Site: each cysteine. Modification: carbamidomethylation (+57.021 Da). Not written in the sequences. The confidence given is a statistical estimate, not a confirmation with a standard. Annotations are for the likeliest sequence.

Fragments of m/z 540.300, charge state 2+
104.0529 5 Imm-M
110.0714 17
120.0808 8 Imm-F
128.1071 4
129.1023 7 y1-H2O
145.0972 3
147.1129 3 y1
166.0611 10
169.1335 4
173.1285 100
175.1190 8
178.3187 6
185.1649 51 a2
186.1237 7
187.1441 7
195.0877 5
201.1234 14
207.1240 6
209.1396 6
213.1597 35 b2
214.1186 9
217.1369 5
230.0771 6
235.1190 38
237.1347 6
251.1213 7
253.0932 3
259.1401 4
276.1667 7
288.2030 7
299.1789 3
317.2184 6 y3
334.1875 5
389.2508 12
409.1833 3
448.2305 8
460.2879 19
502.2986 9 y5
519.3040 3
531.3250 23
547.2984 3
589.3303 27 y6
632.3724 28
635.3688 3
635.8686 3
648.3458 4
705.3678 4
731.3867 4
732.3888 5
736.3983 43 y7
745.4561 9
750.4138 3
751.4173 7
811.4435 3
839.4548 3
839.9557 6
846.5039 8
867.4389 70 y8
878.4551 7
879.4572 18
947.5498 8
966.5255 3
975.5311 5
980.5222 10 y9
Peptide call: VLMFSGQGLK (near certain)
Molecular formula: C49H82N12O13S; Monoisotopic mass: 1078.5845 Da; Explained intensity: 36%; Backbone bonds with an ion: 7 of 9; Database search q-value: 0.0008; Precursor neutral mass: 1078.585 Da; Residues whose order the peaks leave open: G6-Q7, G8-L9
Probably co-isolated: SLPHVNVGTIGHVDHGKTTLTAALTR/5 at m/z 539.90, with y1 175.1190, b2 201.1234, y2 276.1667, y3 389.2508, y4 460.2879, y5 531.3250, y6 632.3724, b6 648.3458, y7 745.4561, y8 846.5039, y9 947.5498

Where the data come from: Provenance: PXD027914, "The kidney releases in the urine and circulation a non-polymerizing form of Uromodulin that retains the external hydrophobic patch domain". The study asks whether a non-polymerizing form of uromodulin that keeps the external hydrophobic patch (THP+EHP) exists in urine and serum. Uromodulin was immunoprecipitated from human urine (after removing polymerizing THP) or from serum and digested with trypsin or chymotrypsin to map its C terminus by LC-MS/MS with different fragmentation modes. Sample conditions: organism: Homo sapiens; method: Orbitrap Fusion Lumos, trypsin digest, EThcD. The peptides come from proteins digested with trypsin. The spectra were recorded with HCD fragmentation.